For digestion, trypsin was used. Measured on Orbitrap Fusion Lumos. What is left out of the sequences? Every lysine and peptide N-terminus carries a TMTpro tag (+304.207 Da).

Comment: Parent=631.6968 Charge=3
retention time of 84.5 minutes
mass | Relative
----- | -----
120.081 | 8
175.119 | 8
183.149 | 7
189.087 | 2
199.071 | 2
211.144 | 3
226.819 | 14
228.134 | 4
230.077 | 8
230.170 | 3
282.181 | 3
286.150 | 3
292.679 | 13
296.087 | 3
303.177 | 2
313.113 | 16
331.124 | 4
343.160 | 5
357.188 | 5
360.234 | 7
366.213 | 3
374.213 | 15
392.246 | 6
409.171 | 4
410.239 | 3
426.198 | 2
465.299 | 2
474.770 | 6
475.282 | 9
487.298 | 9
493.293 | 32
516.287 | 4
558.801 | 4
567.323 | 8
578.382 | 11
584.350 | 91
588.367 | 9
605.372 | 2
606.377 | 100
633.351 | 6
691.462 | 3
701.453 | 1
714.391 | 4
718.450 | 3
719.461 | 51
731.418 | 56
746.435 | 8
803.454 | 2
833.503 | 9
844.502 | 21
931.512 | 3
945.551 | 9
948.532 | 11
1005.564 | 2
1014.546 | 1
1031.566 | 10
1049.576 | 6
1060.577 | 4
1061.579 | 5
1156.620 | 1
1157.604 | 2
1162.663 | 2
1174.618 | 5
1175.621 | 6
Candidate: STLINDTLFPIAQR
Reliability: very high
PTMs: only the fixed ones | Chemical formula: C79[13C]7H142N20[15N]2O25 | Mass error: -0.3 ppm | Order not shown by the fragments: none
Ions assigned: F immonium (120.081) | y1 (175.119) | internal PI-CO (183.149) | internal PI (211.144) | internal IN (228.134) | internal ND (230.077) | internal PIA (282.181) | y2-NH3 (286.150) | y5++ (292.679) | y2 (303.177) | internal NDT-H2O (313.113) | internal NDT (331.124) | internal IND (343.160) | y3-NH3 (357.188) | y6++ (366.213) | y3 (374.213) | b1 (392.246) | internal PIAQ (410.239) | a2 (465.299) | b2-H2O (475.282) | y4 (487.298) | b2 (493.293) | y5-NH3 (567.323) | a3 (578.382) | y5 (584.350) | b3-H2O (588.367) | b3 (606.377) | a4 (691.462) | b4-H2O (701.453) | y6-NH3 (714.391) | b4 (719.461) | y6 (731.418) | b5 (833.503) | y7 (844.502) | b6-NH3 (931.512) | y8 (945.551) | b6 (948.532) | b7-H2O (1031.566) | b7 (1049.576) | y9 (1060.577) | y9 13C (1061.579) | b8 (1162.663) | y10 (1174.618) | y10 13C (1175.621)